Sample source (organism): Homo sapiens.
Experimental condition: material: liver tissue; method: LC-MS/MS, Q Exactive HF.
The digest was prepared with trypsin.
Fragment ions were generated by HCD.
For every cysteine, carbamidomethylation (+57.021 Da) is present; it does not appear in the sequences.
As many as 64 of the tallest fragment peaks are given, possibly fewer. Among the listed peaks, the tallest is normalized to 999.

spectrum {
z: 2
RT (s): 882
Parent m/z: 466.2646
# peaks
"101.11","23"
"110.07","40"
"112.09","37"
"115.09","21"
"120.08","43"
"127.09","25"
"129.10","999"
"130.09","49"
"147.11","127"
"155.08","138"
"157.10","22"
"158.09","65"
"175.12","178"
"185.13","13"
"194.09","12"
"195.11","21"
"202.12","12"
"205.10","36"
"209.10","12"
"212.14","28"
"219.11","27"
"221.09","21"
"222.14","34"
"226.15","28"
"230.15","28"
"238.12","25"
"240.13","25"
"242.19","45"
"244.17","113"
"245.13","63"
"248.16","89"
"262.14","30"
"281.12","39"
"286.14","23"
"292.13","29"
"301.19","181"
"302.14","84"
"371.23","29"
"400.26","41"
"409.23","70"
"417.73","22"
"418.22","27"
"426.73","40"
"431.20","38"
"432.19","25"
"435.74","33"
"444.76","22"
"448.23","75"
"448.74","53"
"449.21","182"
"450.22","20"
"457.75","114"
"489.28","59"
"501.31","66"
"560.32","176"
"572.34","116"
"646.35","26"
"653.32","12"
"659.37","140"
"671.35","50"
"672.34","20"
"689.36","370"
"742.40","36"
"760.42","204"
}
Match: [Carbamyl]-KTSATVGPK - secure
Modifications: carbamylation on the N-terminus
Precursor mass error: +1.3 ppm
Intensity explained: 46%
Backbone bonds with an ion: 8 of 8
Protein: Histone H2AX (H2AX, P16104)
Neutral mass: 930.515 Da
Annotation: imm(K) at 101.11 | y1-H2O at 129.10 | y1-NH3 at 130.09 | y1 at 147.11 | y2-H2O at 226.15 | y2 at 244.17 | y3 at 301.19 | y4 at 400.26 | parent-NH3++ at 457.75 | y5 at 501.31 | y6 at 572.34 | y7 at 659.37 | y8-H2O at 742.40 | y8 at 760.42